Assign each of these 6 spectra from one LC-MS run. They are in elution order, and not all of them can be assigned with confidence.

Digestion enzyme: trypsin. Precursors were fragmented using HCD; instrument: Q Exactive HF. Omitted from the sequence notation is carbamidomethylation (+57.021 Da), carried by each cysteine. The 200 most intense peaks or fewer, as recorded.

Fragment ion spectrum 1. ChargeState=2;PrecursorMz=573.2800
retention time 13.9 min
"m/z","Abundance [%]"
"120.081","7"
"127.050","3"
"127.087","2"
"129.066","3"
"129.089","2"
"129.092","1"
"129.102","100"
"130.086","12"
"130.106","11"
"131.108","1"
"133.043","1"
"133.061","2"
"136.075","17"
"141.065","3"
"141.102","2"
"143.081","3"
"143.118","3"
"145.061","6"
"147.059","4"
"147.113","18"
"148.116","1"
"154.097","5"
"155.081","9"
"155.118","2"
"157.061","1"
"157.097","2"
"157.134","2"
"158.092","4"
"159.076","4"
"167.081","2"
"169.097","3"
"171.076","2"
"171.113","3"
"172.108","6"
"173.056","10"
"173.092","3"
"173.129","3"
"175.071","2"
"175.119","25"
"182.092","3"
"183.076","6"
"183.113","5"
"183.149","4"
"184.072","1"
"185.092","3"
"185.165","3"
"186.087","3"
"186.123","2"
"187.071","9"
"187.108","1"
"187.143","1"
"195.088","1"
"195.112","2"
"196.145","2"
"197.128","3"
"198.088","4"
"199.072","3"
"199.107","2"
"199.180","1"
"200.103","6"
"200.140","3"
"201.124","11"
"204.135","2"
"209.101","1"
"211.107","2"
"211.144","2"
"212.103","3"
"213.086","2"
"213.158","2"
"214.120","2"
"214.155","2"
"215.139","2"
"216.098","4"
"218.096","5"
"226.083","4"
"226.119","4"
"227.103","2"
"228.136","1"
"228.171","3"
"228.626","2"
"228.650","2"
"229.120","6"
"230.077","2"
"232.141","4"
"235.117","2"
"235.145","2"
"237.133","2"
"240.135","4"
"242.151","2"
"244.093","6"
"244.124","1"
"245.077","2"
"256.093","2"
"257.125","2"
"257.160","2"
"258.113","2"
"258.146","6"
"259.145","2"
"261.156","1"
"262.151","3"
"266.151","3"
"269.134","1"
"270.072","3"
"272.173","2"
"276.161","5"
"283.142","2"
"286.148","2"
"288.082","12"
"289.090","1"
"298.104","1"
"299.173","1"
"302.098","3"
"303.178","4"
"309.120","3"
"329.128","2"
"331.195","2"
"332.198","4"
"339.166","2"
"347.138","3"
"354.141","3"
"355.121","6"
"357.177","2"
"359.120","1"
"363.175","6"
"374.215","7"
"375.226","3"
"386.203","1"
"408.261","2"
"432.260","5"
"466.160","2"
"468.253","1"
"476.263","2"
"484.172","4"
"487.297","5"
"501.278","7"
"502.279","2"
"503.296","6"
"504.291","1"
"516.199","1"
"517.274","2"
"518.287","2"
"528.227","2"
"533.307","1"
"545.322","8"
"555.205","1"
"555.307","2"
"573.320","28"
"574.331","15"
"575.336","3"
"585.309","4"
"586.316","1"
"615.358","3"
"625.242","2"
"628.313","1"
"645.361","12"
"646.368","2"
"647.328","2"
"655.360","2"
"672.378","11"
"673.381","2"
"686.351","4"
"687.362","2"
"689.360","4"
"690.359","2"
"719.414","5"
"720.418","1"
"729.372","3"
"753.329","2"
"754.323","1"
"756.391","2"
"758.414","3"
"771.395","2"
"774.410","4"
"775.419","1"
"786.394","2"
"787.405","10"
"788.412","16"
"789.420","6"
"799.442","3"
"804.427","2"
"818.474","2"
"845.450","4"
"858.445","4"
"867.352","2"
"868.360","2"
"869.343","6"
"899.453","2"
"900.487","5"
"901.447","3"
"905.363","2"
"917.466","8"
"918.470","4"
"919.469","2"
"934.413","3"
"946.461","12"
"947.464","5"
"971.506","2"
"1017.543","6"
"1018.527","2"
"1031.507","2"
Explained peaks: {"158.092": "y1-NH3", "172.108": "a2", "175.119": "y1", "182.092": "b2-H2O", "183.076": "b2-NH3", "200.103": "b2", "257.125": "b3", "262.151": "y2", "354.141": "b4-H2O", "355.121": "b4-NH3", "432.260": "y4", "484.172": "b5-NH3", "503.296": "y5", "555.205": "b6-NH3", "645.361": "y7", "646.368": "y7 13C", "756.391": "y8-H2O", "774.410": "y8", "775.419": "y8 13C", "946.461": "y10", "947.464": "y10 13C"}
Hits:
1) QAGDEAAAGISR (very likely)
Share of listed intensity explained: 14%; Residues whose order the peaks leave open: Q1-A2, G9-I10

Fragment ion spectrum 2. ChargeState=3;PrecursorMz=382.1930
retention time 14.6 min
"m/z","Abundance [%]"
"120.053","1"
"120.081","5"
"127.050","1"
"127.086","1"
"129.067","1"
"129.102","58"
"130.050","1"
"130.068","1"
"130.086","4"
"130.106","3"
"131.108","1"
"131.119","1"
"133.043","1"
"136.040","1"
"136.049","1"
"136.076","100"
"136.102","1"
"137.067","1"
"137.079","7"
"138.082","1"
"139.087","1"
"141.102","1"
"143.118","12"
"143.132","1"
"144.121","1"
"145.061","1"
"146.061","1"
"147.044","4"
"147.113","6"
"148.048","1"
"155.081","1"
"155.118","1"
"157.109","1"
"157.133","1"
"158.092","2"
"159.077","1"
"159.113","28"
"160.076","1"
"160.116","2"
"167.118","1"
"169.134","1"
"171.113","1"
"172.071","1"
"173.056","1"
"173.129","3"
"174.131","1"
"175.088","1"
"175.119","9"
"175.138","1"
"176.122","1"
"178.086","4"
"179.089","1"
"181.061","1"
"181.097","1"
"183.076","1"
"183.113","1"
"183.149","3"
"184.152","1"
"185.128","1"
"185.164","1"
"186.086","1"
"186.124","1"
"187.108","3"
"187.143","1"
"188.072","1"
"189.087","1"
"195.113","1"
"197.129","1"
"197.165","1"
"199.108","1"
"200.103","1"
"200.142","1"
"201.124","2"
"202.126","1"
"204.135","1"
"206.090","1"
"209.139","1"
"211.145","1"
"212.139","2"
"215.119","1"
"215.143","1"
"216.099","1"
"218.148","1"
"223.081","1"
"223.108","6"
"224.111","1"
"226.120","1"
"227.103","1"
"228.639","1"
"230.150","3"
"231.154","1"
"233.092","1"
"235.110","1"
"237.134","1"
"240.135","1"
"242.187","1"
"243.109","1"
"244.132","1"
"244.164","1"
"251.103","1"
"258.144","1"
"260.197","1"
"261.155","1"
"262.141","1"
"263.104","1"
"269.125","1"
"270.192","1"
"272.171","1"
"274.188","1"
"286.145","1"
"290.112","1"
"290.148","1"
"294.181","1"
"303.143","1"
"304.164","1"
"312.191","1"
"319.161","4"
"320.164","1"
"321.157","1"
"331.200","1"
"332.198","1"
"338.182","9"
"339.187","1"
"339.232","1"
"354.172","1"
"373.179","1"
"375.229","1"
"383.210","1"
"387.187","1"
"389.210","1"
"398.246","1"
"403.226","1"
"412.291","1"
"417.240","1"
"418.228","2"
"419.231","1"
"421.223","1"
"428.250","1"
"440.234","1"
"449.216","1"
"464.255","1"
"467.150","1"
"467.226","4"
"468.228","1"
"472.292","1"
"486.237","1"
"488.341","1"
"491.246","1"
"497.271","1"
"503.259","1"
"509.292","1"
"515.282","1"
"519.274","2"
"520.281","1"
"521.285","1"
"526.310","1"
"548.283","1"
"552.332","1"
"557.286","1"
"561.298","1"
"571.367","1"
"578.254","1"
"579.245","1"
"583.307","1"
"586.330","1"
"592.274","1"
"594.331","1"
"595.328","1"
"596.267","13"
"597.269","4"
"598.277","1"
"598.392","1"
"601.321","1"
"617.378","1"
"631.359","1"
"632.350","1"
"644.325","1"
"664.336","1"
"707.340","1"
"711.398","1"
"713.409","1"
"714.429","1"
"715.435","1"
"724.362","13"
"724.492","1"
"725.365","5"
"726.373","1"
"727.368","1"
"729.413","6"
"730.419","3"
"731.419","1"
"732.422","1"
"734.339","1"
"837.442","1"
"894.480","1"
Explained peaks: {"127.050": "int SG-H2O", "136.076": "immonium Y", "137.079": "immonium Y 13C", "138.082": "immonium Y 13C2", "143.118": "int GI-CO", "144.121": "int GI-CO 13C", "145.061": "int SG", "157.109": "y1-H2O", "158.092": "y1-NH3", "171.113": "int GI", "175.119": "y1", "176.122": "y1 13C", "223.108": "a2", "224.111": "a2 13C", "230.150": "int KE-CO", "231.154": "int KE-CO 13C", "233.092": "b2-H2O", "240.135": "int KE-H2O", "242.187": "int IK", "251.103": "b2", "258.144": "int KE", "290.112": "b3-H2O", "321.157": "y2-NH3", "338.182": "y2", "339.187": "y2 13C", "354.172": "y5-NH3++", "387.187": "int KEE", "428.250": "int GIKE", "449.216": "y3-H2O", "467.226": "y3", "468.228": "y3 13C", "578.254": "y4-H2O", "579.245": "y4-NH3", "596.267": "y4", "597.269": "y4 13C", "598.277": "y4 13C2", "707.340": "y5-NH3", "724.362": "y5", "725.365": "y5 13C", "726.373": "y5 13C2", "837.442": "y6"}
Hits:
1) YSGIKEEYR (near certain)
Share of listed intensity explained: 51%; Residues whose order the peaks leave open: Y1-S2
Likely interfering peptide: SVTKPITVGDK [z=3] - y1 147.113, b2 187.108, y2 262.141, y3 319.161, y4 418.228, y5 519.274, y7 729.413

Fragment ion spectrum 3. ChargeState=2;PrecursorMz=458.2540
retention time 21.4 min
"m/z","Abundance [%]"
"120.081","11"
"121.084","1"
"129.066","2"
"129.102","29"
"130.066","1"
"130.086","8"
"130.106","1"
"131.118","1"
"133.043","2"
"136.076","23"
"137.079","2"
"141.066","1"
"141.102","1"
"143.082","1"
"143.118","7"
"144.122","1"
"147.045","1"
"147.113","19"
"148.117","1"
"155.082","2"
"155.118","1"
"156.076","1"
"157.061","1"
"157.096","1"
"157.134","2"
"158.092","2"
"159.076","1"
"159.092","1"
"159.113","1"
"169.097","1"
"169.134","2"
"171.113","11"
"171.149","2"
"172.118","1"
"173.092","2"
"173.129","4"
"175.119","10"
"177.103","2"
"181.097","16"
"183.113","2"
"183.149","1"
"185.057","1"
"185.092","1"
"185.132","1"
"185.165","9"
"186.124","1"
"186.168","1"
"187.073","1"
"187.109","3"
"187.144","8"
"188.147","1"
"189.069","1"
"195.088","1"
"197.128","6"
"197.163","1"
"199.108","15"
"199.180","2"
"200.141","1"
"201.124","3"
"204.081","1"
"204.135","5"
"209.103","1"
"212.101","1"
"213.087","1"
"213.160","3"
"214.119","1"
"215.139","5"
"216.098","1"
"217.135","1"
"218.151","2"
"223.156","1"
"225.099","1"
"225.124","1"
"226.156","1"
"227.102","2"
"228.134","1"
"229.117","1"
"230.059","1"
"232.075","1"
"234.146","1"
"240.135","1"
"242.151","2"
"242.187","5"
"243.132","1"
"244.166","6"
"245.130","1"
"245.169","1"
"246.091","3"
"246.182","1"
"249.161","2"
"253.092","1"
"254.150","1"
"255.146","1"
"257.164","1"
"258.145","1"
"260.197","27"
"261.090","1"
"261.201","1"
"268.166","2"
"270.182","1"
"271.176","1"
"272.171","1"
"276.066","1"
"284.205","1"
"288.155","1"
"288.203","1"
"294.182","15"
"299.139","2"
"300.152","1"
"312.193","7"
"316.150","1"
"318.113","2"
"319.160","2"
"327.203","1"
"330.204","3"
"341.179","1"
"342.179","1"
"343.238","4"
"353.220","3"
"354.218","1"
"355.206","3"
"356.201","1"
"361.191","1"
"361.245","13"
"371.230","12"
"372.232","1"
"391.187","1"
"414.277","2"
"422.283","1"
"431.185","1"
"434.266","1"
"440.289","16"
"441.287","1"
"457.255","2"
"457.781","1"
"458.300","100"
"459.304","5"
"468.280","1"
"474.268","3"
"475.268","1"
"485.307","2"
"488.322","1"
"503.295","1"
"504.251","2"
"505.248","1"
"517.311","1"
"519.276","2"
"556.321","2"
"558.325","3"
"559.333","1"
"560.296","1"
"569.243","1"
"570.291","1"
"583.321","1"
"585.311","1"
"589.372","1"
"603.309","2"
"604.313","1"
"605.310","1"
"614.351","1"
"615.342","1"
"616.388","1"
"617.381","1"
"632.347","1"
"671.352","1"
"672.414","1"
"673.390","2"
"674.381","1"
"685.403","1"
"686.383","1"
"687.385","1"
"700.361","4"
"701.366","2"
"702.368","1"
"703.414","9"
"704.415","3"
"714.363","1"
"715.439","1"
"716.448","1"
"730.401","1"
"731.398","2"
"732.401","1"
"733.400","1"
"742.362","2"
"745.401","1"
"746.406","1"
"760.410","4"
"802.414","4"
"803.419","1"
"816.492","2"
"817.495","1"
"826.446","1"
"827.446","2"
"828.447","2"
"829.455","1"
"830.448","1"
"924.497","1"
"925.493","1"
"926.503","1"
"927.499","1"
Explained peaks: {"129.102": "y1-H2O", "130.086": "y1-NH3", "130.106": "y1-H2O 13C", "143.118": "a2", "144.122": "a2 13C", "147.113": "y1", "148.117": "y1 13C", "171.113": "b2", "172.118": "b2 13C", "226.156": "y2-H2O", "244.166": "y2", "245.169": "y2 13C", "468.280": "y4-NH3", "485.307": "y4", "614.351": "y5", "802.414": "y7", "803.419": "y7 13C"}
Hits:
1) LGMEIQPK (very likely)
Share of listed intensity explained: 15%; Residues whose order the peaks leave open: I5-Q6

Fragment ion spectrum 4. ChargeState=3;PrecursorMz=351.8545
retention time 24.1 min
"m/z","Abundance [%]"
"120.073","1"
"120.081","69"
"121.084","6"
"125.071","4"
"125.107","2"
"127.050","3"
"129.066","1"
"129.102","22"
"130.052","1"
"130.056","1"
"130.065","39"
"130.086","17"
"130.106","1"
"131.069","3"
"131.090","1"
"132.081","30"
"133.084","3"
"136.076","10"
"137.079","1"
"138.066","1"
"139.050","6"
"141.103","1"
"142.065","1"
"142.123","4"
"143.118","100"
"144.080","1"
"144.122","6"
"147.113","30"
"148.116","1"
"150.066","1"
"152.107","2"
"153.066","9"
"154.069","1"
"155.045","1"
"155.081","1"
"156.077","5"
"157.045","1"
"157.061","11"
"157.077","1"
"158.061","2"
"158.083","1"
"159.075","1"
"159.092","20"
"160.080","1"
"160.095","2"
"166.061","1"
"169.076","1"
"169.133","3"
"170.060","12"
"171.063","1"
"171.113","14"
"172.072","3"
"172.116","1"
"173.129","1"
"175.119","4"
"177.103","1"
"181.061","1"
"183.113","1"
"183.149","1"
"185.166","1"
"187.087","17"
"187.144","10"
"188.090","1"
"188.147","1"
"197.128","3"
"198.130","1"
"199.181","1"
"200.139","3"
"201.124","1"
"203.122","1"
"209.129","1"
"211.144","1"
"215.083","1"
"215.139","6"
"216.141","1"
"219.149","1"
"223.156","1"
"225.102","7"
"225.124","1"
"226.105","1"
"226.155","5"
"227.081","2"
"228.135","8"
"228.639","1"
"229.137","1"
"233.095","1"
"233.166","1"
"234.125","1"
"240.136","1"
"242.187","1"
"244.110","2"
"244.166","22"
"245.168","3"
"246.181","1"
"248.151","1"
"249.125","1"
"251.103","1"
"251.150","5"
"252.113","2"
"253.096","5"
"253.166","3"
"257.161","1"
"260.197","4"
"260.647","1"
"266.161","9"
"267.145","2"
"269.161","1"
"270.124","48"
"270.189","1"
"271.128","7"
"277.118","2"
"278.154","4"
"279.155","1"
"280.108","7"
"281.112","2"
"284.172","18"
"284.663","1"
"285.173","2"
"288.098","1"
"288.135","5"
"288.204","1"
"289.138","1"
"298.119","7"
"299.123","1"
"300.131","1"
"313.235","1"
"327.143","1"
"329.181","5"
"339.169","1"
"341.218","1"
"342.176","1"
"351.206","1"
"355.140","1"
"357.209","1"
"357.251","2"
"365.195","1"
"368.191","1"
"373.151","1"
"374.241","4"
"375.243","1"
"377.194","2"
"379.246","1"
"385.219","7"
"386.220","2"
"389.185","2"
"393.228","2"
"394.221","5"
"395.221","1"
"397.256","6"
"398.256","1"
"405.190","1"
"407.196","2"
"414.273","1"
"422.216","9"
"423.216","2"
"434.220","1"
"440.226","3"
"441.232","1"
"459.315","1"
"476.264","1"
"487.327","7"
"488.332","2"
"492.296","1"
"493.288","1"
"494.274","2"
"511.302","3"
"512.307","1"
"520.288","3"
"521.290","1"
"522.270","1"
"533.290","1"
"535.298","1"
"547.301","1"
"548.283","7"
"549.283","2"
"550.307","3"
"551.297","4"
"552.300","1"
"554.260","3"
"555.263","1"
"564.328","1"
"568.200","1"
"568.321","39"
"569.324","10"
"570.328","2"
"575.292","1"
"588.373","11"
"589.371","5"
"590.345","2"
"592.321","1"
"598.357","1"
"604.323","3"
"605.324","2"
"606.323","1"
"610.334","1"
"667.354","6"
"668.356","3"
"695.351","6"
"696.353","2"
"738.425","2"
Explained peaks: {"129.102": "y1-H2O", "130.086": "y1-NH3", "131.090": "y1-NH3 13C", "147.113": "y1", "148.116": "y1 13C", "159.092": "immonium W", "160.095": "immonium W 13C", "266.161": "y2-H2O", "267.145": "y2-NH3", "284.172": "y2", "284.663": "y5++", "285.173": "y2 13C", "288.135": "a2", "289.138": "a2 13C", "298.119": "b2-H2O", "299.123": "b2-H2O 13C", "355.140": "b3-H2O", "373.151": "b3", "379.246": "y3-H2O", "397.256": "y3", "398.256": "y3 13C", "493.288": "y4-H2O", "494.274": "y4-NH3", "511.302": "y4", "512.307": "y4 13C", "551.297": "y5-NH3", "552.300": "y5-NH3 13C", "568.321": "y5", "569.324": "y5 13C", "570.328": "y5 13C2", "738.425": "y7"}
Hits:
1) EWGLGNIHK (near certain)
Share of listed intensity explained: 23%; Residues whose order the peaks leave open: E1-W2

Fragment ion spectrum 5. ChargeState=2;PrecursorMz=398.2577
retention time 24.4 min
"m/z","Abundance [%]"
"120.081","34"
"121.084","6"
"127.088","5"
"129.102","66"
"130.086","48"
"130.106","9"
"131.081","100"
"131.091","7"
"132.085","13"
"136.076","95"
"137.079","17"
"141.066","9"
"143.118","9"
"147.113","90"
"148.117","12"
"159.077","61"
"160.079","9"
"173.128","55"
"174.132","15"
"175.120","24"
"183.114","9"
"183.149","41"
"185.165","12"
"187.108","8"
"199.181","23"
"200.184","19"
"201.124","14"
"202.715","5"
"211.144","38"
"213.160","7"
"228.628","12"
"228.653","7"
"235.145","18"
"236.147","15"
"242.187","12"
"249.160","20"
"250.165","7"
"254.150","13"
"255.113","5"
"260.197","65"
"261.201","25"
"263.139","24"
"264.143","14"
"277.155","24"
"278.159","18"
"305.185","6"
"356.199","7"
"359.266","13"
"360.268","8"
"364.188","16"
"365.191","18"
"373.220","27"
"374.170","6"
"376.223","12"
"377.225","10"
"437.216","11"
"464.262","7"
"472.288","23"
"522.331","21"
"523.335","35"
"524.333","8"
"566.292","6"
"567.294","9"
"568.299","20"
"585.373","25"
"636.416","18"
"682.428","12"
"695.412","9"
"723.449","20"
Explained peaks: {"175.120": "y1", "183.149": "a2", "211.144": "b2", "373.220": "y3", "472.288": "y4", "585.373": "y5", "682.428": "y6"}
Hits:
1) LPLVPTR (likely)

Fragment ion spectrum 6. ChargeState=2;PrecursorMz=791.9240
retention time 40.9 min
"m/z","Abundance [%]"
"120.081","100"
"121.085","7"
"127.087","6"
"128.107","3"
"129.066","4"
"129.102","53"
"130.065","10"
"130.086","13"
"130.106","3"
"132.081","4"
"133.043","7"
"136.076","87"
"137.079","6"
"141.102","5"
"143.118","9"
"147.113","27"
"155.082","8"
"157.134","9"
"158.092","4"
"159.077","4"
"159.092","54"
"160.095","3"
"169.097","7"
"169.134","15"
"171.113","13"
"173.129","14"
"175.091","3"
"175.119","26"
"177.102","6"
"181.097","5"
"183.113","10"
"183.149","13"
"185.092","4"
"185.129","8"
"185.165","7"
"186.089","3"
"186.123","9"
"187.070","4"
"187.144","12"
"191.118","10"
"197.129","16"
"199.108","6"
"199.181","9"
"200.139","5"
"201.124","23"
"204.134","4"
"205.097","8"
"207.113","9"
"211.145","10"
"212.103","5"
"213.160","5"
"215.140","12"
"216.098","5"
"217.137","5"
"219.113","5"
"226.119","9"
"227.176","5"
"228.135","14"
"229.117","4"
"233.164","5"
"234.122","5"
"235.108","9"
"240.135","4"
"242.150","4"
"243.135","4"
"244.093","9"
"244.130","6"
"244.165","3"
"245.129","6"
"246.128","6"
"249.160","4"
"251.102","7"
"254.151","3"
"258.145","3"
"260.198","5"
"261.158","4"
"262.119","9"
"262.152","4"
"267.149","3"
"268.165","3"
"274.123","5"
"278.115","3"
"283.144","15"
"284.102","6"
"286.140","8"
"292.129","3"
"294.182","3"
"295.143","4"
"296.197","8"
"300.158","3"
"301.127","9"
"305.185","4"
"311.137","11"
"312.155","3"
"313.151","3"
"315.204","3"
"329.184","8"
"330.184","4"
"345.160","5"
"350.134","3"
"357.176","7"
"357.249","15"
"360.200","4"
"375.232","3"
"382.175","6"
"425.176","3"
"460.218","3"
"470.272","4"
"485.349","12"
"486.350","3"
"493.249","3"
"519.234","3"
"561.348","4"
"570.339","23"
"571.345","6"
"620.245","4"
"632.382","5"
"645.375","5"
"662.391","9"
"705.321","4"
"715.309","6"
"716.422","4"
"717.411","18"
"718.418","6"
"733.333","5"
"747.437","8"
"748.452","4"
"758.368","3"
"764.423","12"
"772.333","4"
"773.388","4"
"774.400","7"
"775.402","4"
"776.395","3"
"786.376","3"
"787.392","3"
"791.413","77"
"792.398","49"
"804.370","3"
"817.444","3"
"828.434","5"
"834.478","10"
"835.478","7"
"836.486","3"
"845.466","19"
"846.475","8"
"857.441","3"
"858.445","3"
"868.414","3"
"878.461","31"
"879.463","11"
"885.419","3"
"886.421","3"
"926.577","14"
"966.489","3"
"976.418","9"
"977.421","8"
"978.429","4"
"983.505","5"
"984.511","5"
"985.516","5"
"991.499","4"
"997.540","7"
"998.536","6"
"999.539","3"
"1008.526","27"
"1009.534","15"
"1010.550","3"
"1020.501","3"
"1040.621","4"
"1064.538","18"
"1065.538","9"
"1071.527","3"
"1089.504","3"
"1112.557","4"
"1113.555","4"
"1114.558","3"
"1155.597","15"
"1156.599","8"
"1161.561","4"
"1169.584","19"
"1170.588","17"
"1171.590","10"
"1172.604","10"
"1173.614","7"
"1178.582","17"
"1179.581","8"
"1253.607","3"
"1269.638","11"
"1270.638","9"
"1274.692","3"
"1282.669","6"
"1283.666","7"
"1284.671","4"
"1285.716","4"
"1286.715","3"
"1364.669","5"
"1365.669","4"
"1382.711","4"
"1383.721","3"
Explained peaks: {"120.081": "immonium F", "121.085": "immonium F 13C", "136.076": "immonium Y", "137.079": "immonium Y 13C", "158.092": "y1-NH3", "173.129": "a2", "175.119": "y1", "183.113": "b2-H2O", "201.124": "b2", "296.197": "b3-H2O", "329.184": "int TLN", "360.200": "y3", "570.339": "y5", "571.345": "y5 13C", "717.411": "y6", "718.418": "y6 13C", "828.434": "y7-NH3", "845.466": "y7", "846.475": "y7 13C", "991.499": "y8-NH3", "1008.526": "y8", "1009.534": "y8 13C", "1155.597": "y9", "1156.599": "y9 13C", "1269.638": "y10", "1270.638": "y10 13C", "1382.711": "y11", "1383.721": "y11 13C"}
Hits:
1) VTLNFYQFPLANR (near certain)
Share of listed intensity explained: 27%; Residues whose order the peaks leave open: V1-T2, P9-L10, A11-N12